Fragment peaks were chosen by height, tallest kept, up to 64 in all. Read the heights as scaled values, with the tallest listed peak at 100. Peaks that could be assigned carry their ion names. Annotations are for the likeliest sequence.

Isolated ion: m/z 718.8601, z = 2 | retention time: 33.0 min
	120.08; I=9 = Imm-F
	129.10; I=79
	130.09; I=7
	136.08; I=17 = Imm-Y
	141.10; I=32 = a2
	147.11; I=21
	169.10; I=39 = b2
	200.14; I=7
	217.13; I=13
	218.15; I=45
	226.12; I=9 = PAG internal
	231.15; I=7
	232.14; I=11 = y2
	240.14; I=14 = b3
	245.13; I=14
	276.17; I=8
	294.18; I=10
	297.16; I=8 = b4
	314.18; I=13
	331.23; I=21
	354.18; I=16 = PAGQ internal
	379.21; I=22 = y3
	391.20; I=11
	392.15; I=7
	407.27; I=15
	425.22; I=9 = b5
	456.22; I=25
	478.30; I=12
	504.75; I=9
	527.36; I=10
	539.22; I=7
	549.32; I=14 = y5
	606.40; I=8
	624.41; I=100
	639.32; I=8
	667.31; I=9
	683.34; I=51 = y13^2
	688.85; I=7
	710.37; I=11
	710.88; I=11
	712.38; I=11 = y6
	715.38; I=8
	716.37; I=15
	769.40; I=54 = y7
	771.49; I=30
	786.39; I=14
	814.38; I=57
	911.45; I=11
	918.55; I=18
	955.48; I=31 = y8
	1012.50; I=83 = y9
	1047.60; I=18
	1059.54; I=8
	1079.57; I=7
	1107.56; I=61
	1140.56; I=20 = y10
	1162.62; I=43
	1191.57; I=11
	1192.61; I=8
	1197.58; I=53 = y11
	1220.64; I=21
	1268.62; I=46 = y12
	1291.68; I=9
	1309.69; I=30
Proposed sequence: APAGQGWGYAVFGR
Reliability: almost certain
Mods: none
Elemental formula: C67H93N19O17
Theoretical neutral mass: 1435.6997 Da
Error: +4.1 ppm
Intensity explained: 39%
Bonds covered: 11 of 13
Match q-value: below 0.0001
From protein: Peptidyl-prolyl cis-trans isomerase (ppiB-2, Q72AW7)
Organism: Nitratidesulfovibrio vulgaris
Another precursor seems to contribute: KFDEFFPPVIAK (2+, m/z 719.40): y1 147.11, y2 218.15, b2 276.17, y3 331.23, b3 391.20, y5 527.36, y6 624.41, b5 667.31, y7 771.49, b6 814.38, y8 918.55, y9 1047.60, b9 1107.56, y10 1162.62, b10 1220.64, b11 1291.68, y11 1309.69

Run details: Species in the dataset: Nitratidesulfovibrio vulgaris str. Hildenborough and Methanococcus maripaludis S2. Recorded for this sample: material: whole cells; medium: CCMA medium, anaerobic, 37 °C; time: stationary phase. Digestion protease: trypsin. How were the spectra acquired? On Orbitrap Exploris 480, using HCD.